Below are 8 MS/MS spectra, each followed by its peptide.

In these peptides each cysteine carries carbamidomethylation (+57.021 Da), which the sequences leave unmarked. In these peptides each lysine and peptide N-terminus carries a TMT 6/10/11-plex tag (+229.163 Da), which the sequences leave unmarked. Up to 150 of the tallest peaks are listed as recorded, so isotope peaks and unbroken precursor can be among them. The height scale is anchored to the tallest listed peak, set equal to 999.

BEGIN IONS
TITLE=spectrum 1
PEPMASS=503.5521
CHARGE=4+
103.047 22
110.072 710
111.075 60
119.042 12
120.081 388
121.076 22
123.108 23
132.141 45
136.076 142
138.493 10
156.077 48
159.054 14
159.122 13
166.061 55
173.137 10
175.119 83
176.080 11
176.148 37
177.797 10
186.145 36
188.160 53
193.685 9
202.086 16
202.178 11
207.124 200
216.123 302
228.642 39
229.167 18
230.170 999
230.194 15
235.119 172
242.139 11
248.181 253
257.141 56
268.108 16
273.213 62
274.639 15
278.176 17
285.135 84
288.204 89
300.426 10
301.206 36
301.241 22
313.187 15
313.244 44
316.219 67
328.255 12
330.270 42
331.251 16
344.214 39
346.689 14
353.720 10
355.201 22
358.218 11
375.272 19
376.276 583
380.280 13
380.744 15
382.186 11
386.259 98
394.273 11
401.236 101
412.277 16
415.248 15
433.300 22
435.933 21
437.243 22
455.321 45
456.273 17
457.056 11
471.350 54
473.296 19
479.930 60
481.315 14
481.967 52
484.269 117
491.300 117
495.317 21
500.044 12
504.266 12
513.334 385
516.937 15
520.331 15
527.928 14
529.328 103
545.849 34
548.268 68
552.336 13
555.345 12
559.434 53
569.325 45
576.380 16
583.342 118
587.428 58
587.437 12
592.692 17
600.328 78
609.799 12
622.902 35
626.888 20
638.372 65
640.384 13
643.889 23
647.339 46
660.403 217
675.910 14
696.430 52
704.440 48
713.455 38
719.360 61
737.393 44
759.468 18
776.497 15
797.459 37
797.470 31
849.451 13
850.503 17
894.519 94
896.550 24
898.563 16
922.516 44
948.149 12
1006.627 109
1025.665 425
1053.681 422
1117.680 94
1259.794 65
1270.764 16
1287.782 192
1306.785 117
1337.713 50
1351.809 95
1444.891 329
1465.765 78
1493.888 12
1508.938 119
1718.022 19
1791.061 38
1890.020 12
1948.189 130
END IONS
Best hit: NGM(ox)VLKPHFHK
How sure: confident
Calculated mass: 2010.1806 Da
Identified fragments:
230.170 cleaved tag
110.072 immonium H
376.276 y1
1053.681 b6-64
120.081 immonium F
513.334 y2
660.403 y3
583.342 b4-64
484.269 b3-64
401.236 b2
894.519 y5
1117.680 b6
548.268 b3
316.219 a1
111.075 immonium H M+1
647.339 b4
344.214 b1
797.459 y4
797.470 y9-17^2
382.186 int(PHF)

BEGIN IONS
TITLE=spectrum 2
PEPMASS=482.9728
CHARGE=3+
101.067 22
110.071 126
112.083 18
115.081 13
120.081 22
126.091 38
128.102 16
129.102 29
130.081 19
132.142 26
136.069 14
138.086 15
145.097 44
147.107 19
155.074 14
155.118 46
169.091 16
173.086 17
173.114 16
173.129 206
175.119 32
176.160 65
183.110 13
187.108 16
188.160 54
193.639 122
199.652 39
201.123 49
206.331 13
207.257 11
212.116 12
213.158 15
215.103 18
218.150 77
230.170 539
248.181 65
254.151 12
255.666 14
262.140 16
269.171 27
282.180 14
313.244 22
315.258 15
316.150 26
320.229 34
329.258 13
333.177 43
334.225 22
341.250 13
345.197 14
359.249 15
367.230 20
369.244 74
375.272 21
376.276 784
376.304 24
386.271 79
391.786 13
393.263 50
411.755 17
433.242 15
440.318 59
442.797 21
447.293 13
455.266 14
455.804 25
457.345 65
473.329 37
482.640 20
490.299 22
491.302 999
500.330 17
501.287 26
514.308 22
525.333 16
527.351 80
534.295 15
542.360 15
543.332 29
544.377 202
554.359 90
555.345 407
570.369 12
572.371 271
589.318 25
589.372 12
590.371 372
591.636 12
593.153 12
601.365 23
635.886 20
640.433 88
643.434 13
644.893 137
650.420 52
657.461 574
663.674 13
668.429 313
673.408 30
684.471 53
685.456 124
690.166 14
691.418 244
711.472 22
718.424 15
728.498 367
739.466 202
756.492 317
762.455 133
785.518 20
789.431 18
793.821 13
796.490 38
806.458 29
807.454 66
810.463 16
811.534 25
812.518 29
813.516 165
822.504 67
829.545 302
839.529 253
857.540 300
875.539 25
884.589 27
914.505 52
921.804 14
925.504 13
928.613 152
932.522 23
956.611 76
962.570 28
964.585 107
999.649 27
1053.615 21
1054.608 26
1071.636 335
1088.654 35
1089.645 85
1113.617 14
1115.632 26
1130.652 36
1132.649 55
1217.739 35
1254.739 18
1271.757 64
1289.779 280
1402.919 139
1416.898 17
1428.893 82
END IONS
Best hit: RVSLATVDK
How sure: confident
Calculated mass: 1445.8972 Da
Identified fragments:
491.302 y2
376.276 y1
657.461 a4
230.170 cleaved tag
555.345 b3-17
590.371 y3
728.498 a5
1071.636 b8
756.492 b5
668.429 b4-17
829.545 a6
857.540 b6
572.371 b3
839.529 b6-18
691.418 y4
173.129 int(SL-28)
544.377 a3
739.466 b5-17
928.613 a7
762.455 y5
685.456 b4
193.639 b1^2
554.359 b3-18
386.271 b1
956.611 b7
457.345 a2
201.123 int(SL)
673.408 y4-18
962.570 y7
316.150 int(TVD)
1054.608 b8-17
875.539 y6
334.225 b4-18^2
1053.615 b8-18
215.103 int(VD)
187.108 int(VS)
359.249 y1-17

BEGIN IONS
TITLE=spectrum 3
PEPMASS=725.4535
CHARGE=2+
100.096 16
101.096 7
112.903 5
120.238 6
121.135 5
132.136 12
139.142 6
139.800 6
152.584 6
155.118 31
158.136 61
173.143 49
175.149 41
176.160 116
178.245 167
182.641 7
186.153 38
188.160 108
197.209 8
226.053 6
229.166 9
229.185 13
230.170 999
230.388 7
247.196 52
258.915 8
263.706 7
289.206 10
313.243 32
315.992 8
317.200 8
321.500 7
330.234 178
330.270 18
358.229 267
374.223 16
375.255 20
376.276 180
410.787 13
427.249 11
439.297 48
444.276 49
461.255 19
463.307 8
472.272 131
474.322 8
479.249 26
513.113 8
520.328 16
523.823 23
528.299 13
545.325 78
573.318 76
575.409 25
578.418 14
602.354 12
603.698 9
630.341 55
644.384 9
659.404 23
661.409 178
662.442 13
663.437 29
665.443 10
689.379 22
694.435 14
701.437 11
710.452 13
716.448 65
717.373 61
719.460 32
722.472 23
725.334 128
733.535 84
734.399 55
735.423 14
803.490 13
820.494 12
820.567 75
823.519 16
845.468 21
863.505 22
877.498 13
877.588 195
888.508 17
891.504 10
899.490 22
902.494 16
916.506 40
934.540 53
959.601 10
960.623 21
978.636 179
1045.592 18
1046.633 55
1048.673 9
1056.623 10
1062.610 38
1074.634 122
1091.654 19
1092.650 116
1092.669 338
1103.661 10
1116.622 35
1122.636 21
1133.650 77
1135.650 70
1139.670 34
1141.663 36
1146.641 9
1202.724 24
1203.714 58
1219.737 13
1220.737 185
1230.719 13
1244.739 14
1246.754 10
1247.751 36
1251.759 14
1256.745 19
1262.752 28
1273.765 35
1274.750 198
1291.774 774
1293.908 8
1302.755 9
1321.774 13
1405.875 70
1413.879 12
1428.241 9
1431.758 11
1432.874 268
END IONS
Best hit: QNTGSKK
How sure: confident
Calculated mass: 1448.8920 Da
Identified fragments:
230.170 cleaved tag
1092.669 y6
358.229 b1
877.588 y4
376.276 y1
978.636 y5
330.234 a1
472.272 b2
1074.634 b6
733.535 y2
545.325 a3
573.318 b3
820.567 y3
716.448 prec-18^2
717.373 b5
630.341 b4
1046.633 a6
444.276 a2
439.297 y4^2
689.379 a5
960.623 y5-18
1056.623 b6-18

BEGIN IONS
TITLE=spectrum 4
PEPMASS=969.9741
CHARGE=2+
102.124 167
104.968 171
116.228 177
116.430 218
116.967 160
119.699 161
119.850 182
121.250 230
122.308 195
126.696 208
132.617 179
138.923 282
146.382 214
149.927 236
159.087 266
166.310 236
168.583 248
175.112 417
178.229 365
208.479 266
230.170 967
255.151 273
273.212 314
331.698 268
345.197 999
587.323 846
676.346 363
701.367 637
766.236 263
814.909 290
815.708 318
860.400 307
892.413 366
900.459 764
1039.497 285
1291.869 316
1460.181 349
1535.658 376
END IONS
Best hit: DLENAQFSEIQMER
How sure: fairly confident
Calculated mass: 1937.9356 Da
Identified fragments:
345.197 b1
230.170 cleaved tag
587.323 b3
900.459 b6
701.367 b4
892.413 y7
676.346 y5
1039.497 y8

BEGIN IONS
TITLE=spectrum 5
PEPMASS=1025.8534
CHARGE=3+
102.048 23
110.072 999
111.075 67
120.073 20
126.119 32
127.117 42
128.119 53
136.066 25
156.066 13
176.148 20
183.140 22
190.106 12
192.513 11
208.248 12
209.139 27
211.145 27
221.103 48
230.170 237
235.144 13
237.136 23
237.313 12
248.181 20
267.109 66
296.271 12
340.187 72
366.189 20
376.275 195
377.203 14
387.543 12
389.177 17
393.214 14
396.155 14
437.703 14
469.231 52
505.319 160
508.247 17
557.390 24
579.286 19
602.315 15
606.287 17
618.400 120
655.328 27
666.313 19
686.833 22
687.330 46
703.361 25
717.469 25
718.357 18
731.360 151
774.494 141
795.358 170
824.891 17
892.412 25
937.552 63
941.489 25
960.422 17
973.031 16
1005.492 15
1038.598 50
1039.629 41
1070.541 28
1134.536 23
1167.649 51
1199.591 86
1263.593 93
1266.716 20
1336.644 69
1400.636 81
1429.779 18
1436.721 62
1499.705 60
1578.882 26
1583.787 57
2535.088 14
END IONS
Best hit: M(ox)MASEPLEEHVFYVETYGVIEK
How sure: fairly confident
Close rivals: MM(ox)ASEPLEEHVFYVETYGVIEK, doubtful
Calculated mass: 3074.5386 Da
Identified fragments (best match):
110.072 immonium H
230.170 cleaved tag
376.275 y1
795.358 b5
505.319 y2
731.360 b5-64
774.494 y5
618.400 y3
1263.593 b9
1400.636 b10
340.187 int(EPL)
1336.644 b10-64
111.075 immonium H M+1
267.109 int(EH)
937.552 y6
1499.705 b11
469.231 int(EPLE)
1167.649 y8
1038.598 y7
126.119 reporter
1070.541 b8-64
209.139 int(HV-28)
211.145 int(PL)
717.469 y4
892.412 b6
1134.536 b8
237.136 int(HV)
1266.716 y9
579.286 b3
666.313 b4
1429.779 y10
508.247 b2
606.287 int(PLEEH)
602.315 b4-64
1005.492 b7
377.203 b1

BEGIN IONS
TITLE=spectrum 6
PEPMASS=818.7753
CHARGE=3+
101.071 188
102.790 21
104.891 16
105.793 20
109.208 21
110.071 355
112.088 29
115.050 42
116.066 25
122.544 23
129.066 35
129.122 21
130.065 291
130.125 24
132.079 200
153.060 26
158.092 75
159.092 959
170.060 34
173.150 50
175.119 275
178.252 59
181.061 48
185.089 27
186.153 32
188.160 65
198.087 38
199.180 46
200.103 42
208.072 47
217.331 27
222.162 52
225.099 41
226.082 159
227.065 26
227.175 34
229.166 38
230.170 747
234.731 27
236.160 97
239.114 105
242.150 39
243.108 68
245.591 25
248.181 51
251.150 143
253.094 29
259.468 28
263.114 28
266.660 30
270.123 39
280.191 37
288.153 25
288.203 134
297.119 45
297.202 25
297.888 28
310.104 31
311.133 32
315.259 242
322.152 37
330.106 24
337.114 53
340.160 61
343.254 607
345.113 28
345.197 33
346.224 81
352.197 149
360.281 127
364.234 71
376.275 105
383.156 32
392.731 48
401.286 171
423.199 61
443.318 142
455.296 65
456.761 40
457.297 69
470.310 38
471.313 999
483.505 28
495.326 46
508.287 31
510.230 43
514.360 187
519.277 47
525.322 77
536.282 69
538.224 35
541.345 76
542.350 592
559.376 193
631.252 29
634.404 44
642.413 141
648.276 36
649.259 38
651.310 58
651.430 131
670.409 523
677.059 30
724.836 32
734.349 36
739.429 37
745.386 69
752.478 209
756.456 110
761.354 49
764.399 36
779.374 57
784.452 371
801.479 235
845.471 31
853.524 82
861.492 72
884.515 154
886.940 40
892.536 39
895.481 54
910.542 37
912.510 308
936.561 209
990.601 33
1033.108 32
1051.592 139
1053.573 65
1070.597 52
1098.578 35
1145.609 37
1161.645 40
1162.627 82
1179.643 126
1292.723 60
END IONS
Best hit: LQAQNQWLQDM(ox)TTHLILR
How sure: confident
Calculated mass: 2453.3052 Da
Identified fragments:
471.313 b2
159.092 immonium W
230.170 cleaved tag
343.254 b1
542.350 b3
670.409 b4
784.452 b5
110.071 immonium H
912.510 b6
175.119 y1
315.259 a1
752.478 y6
936.561 y8-64
101.071 immonium Q
514.360 a3
401.286 y3
884.515 a6
352.197 int(THL)
251.150 int(HL)
443.318 a2
642.413 a4
1051.592 y9-64
288.203 y2
651.430 y5
1179.643 y10-64
756.456 a5
239.114 int(TH)
853.524 y7
525.322 b3-17
158.092 y1-17
364.234 int(HLI)
243.108 int(QN)
340.160 int(TTH)
895.481 b6-17
199.180 int(LI-28)
634.404 y5-17
200.103 int(QA)
242.150 int(LQ)
322.152 int(TTH-18)
227.175 int(LI)
112.088 immonium R-17

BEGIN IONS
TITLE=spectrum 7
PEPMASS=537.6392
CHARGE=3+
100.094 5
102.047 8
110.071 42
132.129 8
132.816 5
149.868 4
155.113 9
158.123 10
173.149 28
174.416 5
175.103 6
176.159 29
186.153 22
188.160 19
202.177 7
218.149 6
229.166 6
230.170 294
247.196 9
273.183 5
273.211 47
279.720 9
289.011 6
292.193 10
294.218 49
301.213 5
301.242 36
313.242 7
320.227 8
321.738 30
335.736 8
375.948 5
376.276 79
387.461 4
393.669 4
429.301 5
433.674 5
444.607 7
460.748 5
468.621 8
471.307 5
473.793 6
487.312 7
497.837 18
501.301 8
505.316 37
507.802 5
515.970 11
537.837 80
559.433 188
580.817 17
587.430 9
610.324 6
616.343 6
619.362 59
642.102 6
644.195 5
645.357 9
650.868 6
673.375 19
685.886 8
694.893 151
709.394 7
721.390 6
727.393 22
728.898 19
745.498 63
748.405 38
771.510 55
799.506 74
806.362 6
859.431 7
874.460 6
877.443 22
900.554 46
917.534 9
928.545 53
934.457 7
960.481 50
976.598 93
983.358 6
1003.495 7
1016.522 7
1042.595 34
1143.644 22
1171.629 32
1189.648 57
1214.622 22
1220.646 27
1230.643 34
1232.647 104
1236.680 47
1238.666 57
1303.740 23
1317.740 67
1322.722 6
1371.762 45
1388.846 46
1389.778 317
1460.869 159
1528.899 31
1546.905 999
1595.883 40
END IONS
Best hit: KM(ox)EENEK
How sure: fairly confident
Calculated mass: 1609.8954 Da
Identified fragments:
230.170 cleaved tag
559.433 a1
376.276 y1
799.506 b3-64
619.362 y3
928.545 b4-64
960.481 y6-64
294.218 b1^2
748.405 y4
505.316 y2
1042.595 b5-64
1171.629 b6-64
877.443 y5
587.430 b1
859.431 y5-18
487.312 y2-18

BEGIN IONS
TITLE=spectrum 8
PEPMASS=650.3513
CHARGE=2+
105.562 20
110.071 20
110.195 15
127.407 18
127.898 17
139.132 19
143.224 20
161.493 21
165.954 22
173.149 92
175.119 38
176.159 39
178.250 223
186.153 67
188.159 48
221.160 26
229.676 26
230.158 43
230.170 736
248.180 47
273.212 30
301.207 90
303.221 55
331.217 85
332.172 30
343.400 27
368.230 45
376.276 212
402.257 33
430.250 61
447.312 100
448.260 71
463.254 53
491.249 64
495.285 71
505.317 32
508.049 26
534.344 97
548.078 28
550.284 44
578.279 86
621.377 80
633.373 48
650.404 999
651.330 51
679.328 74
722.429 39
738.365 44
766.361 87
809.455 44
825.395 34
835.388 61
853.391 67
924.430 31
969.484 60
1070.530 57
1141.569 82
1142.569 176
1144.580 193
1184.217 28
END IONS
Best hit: TCSTSSAK
How sure: confident
Calculated mass: 1298.6906 Da
Identified fragments:
230.170 cleaved tag
376.276 y1
447.312 y2
534.344 y3
766.361 b5
578.279 b3
331.217 b1
621.377 y4
679.328 b4
853.391 b6
491.249 b2
835.388 b6-18
969.484 y7
303.221 a1
463.254 a2
651.330 a4
738.365 a5
550.284 a3
809.455 y6
722.429 y5
825.395 a6
924.430 b7

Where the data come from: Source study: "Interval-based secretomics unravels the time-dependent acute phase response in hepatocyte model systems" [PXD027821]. The material is from Homo sapiens. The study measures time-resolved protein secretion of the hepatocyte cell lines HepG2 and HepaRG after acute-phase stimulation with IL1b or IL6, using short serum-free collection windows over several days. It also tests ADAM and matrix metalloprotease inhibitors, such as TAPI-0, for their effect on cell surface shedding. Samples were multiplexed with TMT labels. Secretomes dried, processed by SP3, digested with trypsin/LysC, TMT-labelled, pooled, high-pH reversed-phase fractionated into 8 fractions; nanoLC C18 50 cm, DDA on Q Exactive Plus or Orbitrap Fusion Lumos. Enzyme used for proteolysis: trypsin.